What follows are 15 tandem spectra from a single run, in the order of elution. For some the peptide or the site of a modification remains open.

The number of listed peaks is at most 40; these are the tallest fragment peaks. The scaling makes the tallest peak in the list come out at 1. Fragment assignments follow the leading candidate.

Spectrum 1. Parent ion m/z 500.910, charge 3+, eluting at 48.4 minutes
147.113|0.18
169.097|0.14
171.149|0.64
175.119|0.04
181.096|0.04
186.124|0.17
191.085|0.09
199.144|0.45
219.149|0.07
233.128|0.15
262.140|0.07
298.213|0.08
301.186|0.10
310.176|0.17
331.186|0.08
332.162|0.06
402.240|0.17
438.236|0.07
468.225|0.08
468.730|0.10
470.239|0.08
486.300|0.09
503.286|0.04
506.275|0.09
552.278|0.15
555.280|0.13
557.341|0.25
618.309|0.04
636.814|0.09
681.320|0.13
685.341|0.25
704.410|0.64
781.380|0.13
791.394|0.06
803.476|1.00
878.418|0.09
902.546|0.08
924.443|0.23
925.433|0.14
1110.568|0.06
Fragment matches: 147.113 [y1]; 310.176 [y2]; 332.162 [y6-H2O^2]; 438.236 [y4]; 552.278 [y5]; 555.280 [y10^2]; 636.814 [y11^2]; 681.320 [y6]; 685.341 [y12^2]; 924.443 [y9]
Proposed peptide: MPYK(+57.02)GSVENGAYK
P(correct): 0.75

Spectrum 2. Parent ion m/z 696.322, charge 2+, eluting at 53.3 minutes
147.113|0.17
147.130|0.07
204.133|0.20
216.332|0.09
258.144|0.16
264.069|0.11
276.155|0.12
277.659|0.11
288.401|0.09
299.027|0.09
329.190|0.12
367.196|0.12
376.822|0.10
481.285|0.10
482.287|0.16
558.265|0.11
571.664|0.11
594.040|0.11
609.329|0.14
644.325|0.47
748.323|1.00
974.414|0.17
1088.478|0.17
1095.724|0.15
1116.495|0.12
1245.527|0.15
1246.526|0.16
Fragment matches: 147.113 [y1]; 258.144 [y2-H2O]; 276.155 [y2]; 644.325 [y6]; 748.323 [b8]; 974.414 [b10]; 1116.495 [b12]; 1245.527 [b13]; 1246.526 [b13 M+1]
Proposed peptide: ASGPQAVDPEAAEK + a sodium ion in place of a proton (+21.982 Da) (site open)
P(correct): 0.30

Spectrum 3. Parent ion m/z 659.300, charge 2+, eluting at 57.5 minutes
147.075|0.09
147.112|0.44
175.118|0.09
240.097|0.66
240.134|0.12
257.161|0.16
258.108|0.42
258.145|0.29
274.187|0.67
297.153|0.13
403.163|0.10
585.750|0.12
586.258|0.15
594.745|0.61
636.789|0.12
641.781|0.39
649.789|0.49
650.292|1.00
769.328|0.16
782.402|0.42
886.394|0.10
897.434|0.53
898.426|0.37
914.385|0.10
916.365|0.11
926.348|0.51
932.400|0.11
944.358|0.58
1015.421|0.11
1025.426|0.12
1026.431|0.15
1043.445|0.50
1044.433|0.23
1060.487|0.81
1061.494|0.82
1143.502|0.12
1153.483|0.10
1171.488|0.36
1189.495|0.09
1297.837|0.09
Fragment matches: 147.112 [y1]; 240.097 [b2-H2O]; 257.161 [y2-H2O]; 258.108 [b2]; 258.145 [y2-NH3]; 403.163 [b3-H2O]; 586.258 [y10-NH3^2]; 650.292 [precursor-H2O^2]; 782.402 [y7]; 897.434 [y8]; 916.365 [a8]; 926.348 [b8-H2O]; 944.358 [b8]; 1025.426 [b9-H2O]; 1026.431 [b9-H2O M+1]; 1060.487 [y9]; 1061.494 [y9 M+1]; 1153.483 [b10-H2O]; 1171.488 [b10]
Proposed peptide: EQYDASVEVQK with a sodium ion in place of a proton (+21.982 Da); the site is not settled
P(correct): 0.90

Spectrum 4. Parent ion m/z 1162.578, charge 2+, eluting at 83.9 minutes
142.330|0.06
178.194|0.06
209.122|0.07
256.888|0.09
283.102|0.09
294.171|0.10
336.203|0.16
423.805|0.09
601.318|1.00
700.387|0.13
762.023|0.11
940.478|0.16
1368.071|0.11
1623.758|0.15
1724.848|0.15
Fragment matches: 336.203 [b3]; 601.318 [y5]; 700.387 [y6]; 940.478 [b9]; 1623.758 [b15]
Proposed peptide: VVHTSTSEVYGTAQYVPIDEK at M+1
P(correct): 0.60

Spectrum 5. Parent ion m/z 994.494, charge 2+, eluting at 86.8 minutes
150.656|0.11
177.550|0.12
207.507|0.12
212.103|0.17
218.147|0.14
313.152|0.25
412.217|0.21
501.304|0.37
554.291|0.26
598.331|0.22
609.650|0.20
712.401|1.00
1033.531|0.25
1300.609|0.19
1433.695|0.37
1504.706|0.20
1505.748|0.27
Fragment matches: 212.103 [int PN]; 218.147 [y2]; 313.152 [int PSGA]; 412.217 [b5]; 501.304 [y5]; 554.291 [b7]; 712.401 [y7]; 1033.531 [y10]; 1433.695 [y14]; 1504.706 [y15]
Proposed peptide: VPSGAAAGDLDGTYPNPSVAK at M+1
P(correct): 0.90

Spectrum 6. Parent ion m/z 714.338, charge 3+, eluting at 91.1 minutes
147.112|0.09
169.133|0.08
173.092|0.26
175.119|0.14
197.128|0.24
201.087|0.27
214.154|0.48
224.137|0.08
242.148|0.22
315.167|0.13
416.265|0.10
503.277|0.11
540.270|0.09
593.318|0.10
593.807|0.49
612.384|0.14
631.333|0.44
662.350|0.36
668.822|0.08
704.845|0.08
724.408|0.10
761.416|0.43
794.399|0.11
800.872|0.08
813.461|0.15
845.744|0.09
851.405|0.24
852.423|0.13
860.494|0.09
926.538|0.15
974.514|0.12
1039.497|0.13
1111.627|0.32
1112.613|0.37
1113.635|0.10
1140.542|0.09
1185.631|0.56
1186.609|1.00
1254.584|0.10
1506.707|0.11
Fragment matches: 173.092 [a2]; 175.119 [y1]; 201.087 [b2]; 503.277 [y4]; 631.333 [y6]; 794.399 [y7]; 851.405 [y8]; 1039.497 [y10]; 1140.542 [y11]; 1254.584 [y12]
Proposed peptide: AELGTFEHNTSTGYGAAWAR at M+2
P(correct): 0.90

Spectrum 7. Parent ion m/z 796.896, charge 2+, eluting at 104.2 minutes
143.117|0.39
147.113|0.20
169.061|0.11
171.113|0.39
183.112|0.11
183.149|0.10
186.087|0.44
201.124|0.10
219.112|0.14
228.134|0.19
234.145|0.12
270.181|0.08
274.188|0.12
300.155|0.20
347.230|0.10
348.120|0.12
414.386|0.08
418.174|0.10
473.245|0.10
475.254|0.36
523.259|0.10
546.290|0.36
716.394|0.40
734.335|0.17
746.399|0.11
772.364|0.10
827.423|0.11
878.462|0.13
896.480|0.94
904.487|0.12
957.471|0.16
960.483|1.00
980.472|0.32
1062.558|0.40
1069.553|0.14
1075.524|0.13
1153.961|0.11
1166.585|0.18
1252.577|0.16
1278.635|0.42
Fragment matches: 143.117 [a2]; 147.113 [y1]; 171.113 [b2]; 186.087 [int AGG]; 300.155 [b3]; 475.254 [y5]; 546.290 [y6]; 716.394 [y8]; 896.480 [y10-CH4SO]; 960.483 [y10]
Proposed peptide: GLEFANPM(+15.99)GIAGGVDK at M+1
P(correct): 0.90

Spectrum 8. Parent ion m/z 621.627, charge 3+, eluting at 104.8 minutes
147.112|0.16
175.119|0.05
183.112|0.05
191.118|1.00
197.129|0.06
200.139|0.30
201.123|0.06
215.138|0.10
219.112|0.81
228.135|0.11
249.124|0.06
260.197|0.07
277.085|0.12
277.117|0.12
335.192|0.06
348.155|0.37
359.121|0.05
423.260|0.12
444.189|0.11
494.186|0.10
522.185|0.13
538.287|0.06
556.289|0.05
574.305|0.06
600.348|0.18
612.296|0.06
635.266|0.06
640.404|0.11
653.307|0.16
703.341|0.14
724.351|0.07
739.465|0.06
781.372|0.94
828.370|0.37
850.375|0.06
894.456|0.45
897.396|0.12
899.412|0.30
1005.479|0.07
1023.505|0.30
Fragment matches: 147.112 [y1]; 335.192 [y3]; 444.189 [b4-NH3]; 556.289 [b5-H2O]; 574.305 [b5]; 612.296 [y5]; 703.341 [b6]; 828.370 [y7]; 850.375 [b7]; 899.412 [y8]
Proposed peptide: QQFGLEM(+15.99)IASENYTSK at M+1
P(correct): 0.99

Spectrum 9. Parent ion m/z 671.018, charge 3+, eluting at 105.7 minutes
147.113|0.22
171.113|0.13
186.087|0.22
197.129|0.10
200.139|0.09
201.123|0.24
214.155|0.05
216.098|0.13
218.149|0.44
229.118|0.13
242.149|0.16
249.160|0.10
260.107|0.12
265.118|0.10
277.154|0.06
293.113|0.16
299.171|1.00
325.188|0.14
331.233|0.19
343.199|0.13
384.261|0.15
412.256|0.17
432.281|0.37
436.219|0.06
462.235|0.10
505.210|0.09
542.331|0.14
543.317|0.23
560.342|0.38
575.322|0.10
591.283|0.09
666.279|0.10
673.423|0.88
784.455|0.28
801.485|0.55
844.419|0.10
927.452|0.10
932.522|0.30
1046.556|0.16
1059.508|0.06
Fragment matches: 147.113 [y1]; 171.113 [b2]; 186.087 [int GQ]; 200.139 [y2-H2O]; 201.123 [y2-NH3]; 214.155 [int QI-CO]; 216.098 [int TN]; 218.149 [y2]; 242.149 [int QI]; 249.160 [int IY-CO]; 260.107 [int MQ]; 265.118 [int YE-CO]; 277.154 [int IY]; 293.113 [int YE]; 299.171 [b3]; 325.188 [int LQT-H2O]; 331.233 [y3]; 343.199 [int LQT]; 384.261 [a4]; 412.256 [b4]; 432.281 [y4]; 462.235 [int GQIY]; 542.331 [y5-H2O]; 543.317 [y5-NH3]; 560.342 [y5]; 575.322 [b5]; 673.423 [y6]; 784.455 [y7-NH3]; 801.485 [y7]; 844.419 [b8-H2O]; 932.522 [y8]; 1046.556 [y9]; 1059.508 [b10-H2O]
Proposed peptide: IGQIYEGTTNMQLQTIAK at M+2
P(correct): 0.99

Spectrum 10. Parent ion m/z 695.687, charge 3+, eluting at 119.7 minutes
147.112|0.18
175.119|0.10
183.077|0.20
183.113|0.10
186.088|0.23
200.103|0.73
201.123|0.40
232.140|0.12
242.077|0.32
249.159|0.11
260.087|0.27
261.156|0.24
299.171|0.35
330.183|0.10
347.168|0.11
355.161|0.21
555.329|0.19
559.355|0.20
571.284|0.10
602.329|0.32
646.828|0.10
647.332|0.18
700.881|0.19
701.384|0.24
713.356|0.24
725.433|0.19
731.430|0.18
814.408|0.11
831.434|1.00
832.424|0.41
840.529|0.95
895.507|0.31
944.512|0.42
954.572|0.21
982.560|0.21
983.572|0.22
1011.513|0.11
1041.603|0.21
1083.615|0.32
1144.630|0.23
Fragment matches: 147.112 [y1]; 201.123 [y4-NH3^2]; 242.077 [b3-H2O]; 260.087 [b3]; 355.161 [b4-H2O]; 555.329 [y5]; 700.881 [y14^2]; 701.384 [y14^2 M+1]; 725.433 [y7]; 982.560 [y10]; 983.572 [y10 M+1]; 1083.615 [y11]
Proposed peptide: DGSLYFGPYTSGLAVHGTIK at M+2
P(correct): 0.90

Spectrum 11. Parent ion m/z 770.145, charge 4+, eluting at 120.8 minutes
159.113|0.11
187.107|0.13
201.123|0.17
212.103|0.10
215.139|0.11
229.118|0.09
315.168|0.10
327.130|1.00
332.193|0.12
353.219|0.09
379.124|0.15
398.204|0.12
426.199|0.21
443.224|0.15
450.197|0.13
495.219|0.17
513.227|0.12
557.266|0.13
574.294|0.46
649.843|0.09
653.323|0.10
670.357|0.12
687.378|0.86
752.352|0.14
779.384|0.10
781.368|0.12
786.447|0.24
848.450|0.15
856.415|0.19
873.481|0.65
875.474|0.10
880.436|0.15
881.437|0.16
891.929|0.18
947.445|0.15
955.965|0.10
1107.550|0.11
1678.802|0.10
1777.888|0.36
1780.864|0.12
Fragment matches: 187.107 [y2-NH3]; 201.123 [a2]; 212.103 [int PGG]; 215.139 [int TL]; 229.118 [b2]; 315.168 [a3]; 327.130 [int PGGD]; 332.193 [y3]; 426.199 [int PGGDV]; 443.224 [y4-NH3]; 513.227 [int PGGDVS]; 557.266 [y5-NH3]; 574.294 [y5]; 649.843 [y13^2]; 653.323 [b6-H2O]; 670.357 [y6-NH3]; 687.378 [y6]; 786.447 [y7]; 873.481 [y8]; 881.437 [b8-NH3]; 1777.888 [b15]
Proposed peptide: VENNTLNLTWNHELVPGGDVSVINQQGK at M+2
P(correct): 0.90

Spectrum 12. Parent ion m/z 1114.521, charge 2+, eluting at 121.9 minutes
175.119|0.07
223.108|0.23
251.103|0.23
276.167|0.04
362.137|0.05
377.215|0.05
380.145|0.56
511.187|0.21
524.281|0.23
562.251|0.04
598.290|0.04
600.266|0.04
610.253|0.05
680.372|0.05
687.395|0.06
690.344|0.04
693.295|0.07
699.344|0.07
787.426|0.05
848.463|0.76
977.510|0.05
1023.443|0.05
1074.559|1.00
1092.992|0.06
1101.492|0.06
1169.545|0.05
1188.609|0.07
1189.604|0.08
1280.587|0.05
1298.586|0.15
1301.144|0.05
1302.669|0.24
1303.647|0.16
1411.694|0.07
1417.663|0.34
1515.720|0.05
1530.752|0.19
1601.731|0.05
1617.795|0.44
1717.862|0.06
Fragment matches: 175.119 [y1]; 223.108 [a2]; 251.103 [b2]; 276.167 [y2]; 362.137 [b3-H2O]; 377.215 [y3]; 380.145 [b3]; 511.187 [b4]; 524.281 [y4]; 610.253 [b5]; 680.372 [y6]; 848.463 [y8]; 977.510 [y9]; 1074.559 [y10]; 1188.609 [y11]; 1189.604 [y11 M+1]; 1417.663 [y13]; 1530.752 [y14]; 1617.795 [y15]
Proposed peptide: SYEMVSLDNNPEPAGVFTTR at M+1
P(correct): 0.99

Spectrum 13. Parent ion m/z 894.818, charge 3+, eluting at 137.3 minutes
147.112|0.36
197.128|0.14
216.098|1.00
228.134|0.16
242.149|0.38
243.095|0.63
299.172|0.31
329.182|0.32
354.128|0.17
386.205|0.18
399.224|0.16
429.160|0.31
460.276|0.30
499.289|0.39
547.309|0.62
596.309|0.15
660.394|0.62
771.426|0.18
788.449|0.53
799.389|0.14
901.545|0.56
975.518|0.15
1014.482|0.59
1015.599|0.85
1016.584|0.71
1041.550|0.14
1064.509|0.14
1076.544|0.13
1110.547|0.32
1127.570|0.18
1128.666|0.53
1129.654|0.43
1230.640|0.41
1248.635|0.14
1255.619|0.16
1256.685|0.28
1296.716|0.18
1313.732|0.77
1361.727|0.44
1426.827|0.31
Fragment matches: 147.112 [y1]; 216.098 [b2]; 228.134 [int LN]; 242.149 [int QL]; 299.172 [int QLG]; 329.182 [b3]; 386.205 [b4]; 399.224 [int LGLD]; 460.276 [y4]; 499.289 [b5]; 547.309 [y5]; 596.309 [b6-H2O]; 660.394 [y6]; 771.426 [y7-NH3]; 788.449 [y7]; 901.545 [y8]; 1014.482 [b10]; 1110.547 [b11-NH3]; 1127.570 [b11]; 1128.666 [y10]; 1255.619 [b12]; 1296.716 [y12-NH3]; 1313.732 [y12]; 1426.827 [y13]
Proposed peptide: SQLGLDVGDEIQLGQLNLQISDVVK at M+1
P(correct): 0.99

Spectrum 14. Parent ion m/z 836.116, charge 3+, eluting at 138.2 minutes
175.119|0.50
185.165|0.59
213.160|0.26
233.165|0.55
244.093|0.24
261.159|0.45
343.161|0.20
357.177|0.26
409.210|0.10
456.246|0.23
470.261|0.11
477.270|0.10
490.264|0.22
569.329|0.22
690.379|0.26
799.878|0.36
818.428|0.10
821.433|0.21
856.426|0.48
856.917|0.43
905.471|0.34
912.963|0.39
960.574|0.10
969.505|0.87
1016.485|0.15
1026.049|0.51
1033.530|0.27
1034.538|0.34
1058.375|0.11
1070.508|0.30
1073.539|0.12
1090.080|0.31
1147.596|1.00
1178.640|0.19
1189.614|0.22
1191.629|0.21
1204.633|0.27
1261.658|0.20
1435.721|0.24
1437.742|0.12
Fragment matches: no assignments
Proposed peptide: no reliable match

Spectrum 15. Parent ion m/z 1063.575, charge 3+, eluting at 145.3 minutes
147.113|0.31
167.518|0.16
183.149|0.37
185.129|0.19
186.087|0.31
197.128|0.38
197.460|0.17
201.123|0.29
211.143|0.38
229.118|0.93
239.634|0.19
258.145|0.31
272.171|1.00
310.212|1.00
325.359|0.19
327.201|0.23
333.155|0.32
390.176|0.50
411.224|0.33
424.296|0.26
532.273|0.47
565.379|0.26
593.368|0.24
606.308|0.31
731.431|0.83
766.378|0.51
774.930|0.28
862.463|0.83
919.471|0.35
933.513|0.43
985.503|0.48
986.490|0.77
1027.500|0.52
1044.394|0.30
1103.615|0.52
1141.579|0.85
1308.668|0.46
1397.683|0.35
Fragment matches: 147.113 [y1]; 186.087 [b2]; 258.145 [y2-H2O]; 327.201 [int AIAA]; 333.155 [b3]; 390.176 [b4]; 731.431 [y7]; 862.463 [y8]; 933.513 [y9]; 1103.615 [y11]
Proposed peptide: NAFGLPIGYSDHTVGISVAIAAVAMGATLIEK at M+2
P(correct): 0.90

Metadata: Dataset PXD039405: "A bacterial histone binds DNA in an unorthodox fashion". Sample conditions: organism: Bdellovibrio bacteriovorus; material: cells; extract: whole cell extract; method: Q Exactive, HCD, 120 min gradient. Digestion was done with trypsin. Fragmented using HCD.